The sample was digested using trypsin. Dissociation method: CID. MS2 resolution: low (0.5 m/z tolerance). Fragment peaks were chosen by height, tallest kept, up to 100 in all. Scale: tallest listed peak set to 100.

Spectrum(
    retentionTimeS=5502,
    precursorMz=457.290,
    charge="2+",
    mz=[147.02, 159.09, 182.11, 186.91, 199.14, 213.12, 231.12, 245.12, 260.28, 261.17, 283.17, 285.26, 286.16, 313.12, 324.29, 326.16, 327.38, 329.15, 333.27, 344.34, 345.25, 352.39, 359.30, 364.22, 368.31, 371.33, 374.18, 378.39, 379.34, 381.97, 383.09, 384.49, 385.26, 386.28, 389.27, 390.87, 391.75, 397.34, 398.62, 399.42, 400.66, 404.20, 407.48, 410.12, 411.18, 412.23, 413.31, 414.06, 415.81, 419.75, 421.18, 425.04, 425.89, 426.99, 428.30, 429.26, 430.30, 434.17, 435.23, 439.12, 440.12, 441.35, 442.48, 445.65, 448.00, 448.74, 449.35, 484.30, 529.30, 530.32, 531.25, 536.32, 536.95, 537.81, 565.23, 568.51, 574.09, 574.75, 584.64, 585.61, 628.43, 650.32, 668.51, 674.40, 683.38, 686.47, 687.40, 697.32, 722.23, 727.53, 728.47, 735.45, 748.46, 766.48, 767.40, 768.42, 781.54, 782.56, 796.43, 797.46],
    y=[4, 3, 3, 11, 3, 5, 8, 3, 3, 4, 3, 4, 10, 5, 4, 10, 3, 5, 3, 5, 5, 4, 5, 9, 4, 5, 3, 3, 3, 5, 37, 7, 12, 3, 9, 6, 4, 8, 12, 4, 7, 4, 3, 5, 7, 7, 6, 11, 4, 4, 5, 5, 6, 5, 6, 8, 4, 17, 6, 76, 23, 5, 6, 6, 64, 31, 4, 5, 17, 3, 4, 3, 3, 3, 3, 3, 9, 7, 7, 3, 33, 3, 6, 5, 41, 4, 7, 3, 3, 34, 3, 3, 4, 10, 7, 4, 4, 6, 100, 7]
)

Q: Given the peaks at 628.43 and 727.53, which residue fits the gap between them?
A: A difference of 99.10 is observed; it matches valine (V), residue mass 99.07.

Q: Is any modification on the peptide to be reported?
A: No.

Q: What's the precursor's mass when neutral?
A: The calculation (m/z − 1.00728) × 2 returns 912.565 Da.

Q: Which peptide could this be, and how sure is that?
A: GEVVKAVIV, 99%

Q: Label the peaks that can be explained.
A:
a2: 159.09
b2: 186.91
y2-H2O: 213.12
y2: 231.12
b3: 286.16
y7²⁺: 364.22
b4: 385.26
b4 M+1: 386.28
y8²⁺: 429.26
p-H2O²⁺: 448.00
y5: 529.30
y5 M+1: 530.32
y6: 628.43
b7: 683.38
y7: 727.53
y7 M+1: 728.47
b8: 796.43
b8 M+1: 797.46

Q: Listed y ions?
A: y2, y5, y6, y7 and y8.

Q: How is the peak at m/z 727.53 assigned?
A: The annotation at m/z 727.53 is y7, which stands for the last 7 residues (VVKAVIV), charge 1+.